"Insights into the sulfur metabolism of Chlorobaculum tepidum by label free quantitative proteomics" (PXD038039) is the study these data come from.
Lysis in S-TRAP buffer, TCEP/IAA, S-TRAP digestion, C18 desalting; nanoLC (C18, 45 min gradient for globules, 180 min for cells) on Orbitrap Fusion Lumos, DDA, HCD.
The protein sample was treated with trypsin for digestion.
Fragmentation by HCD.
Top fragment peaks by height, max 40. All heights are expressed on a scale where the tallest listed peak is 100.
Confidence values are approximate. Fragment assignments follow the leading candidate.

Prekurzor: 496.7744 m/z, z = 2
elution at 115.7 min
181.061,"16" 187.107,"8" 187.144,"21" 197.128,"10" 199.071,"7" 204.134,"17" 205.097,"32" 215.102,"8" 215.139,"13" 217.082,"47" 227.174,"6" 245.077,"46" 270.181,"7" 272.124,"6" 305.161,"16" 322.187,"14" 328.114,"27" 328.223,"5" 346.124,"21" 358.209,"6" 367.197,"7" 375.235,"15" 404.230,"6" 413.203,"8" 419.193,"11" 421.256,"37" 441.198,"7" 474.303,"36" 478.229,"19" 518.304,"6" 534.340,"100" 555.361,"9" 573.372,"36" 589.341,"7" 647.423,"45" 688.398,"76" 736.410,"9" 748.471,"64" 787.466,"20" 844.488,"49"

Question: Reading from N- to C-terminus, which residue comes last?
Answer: R, that is, arginine.

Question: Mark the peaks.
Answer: 322.19 y2, 421.26 y3, 534.34 y4, 647.42 y5, 748.47 y6, 245.08 b2, 346.12 b3, 305.16 y2-NH3, 404.23 y3-NH3, 328.11 b3-H2O, 441.20 b4-H2O, 217.08 a2, 187.14 internal TI-CO, 197.13 internal TI-H2O, 215.14 internal TI, 227.17 internal II, 328.22 internal TII

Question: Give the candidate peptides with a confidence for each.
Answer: DETIIVFR, probability 0.99
Apparently also in the isolation window: FGVDVVSIR/2 at m/z 496.28, with 205.10 b2, 375.24 y3, 419.19 b4, 474.30 y4, 573.37 y5, 688.40 y6, 787.47 y7, 844.49 y8